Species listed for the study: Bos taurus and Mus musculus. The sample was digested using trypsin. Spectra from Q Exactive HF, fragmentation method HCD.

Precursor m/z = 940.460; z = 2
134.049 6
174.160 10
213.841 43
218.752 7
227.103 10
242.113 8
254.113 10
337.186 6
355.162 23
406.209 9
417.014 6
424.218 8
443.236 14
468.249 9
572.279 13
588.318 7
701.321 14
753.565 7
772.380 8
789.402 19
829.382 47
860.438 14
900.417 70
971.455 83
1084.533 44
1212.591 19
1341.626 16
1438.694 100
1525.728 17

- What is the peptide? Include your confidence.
  LGPSSPEQLAAGAEEGGGPR [very strong, 99%]

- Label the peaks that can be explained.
  int. PE: 227.103
int. GPS: 242.113
b4-H2O: 337.186
int. PEQ: 355.162
b5-H2O: 424.218
y5: 443.236
int. PEQL: 468.249
y6: 572.279
y7: 701.321
y9: 829.382
y10: 900.417
y11: 971.455
y12: 1084.533
y13: 1212.591
y15: 1438.694
y16: 1525.728

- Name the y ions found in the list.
  y5, y6, y7, y9, y10, y11, y12, y13, y15 and y16.